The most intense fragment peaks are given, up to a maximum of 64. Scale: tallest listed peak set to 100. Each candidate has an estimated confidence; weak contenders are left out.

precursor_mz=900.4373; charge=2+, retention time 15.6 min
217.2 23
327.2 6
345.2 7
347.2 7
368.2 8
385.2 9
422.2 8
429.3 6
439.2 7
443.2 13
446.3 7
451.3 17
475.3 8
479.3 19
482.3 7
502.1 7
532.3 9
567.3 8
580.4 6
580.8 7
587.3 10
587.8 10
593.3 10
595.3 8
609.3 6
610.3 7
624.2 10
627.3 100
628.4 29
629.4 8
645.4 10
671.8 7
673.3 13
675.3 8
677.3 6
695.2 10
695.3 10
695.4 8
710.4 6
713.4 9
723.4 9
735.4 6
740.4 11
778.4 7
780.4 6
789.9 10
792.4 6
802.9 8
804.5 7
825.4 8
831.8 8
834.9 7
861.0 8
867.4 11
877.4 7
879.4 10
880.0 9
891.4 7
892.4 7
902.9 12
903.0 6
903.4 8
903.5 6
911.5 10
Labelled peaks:
217.2	y2 +PT
345.2	y4 +AG
627.3	y8
368.2	b3 +FYG
439.2	b4 +A
567.3	b6 +AG
624.2	b7 +G
695.3	b8 +A
792.4	b9 +P
327.2	y4-18
609.3	y8-18
677.3	b8-18
482.3	a5
891.4	p-18^2+
628.4	y8 iso1
Matches:
  FYGAAGGAPGAGPVPGAGAGPT | probable, 90%
Theoretical neutral mass: 1798.8638 Da; Matched intensity: 36%; Cleavages seen: 9 of 21; Source protein: Heat shock protein SSA4 (SSA4, P22202); Protein positions: 608-629; Protein's organism: Saccharomyces cerevisiae; Cleavage: one end was not made by the enzyme

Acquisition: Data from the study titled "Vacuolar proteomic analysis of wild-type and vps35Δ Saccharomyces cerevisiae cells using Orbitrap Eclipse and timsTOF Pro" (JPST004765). The sample derives from Saccharomyces cerevisiae. Label-free proteomics of vacuoles isolated from wild-type and vps35Δ (retromer-deficient) Saccharomyces cerevisiae BY4741 cells harvested at stationary phase. The aim is to identify retromer cargoes that accumulate on vacuoles when retromer fails and that promote vacuolar membrane curvature linked to lipid droplet degradation. The digestion used trypsin. Expect fragment mass errors of up to 0.5 m/z.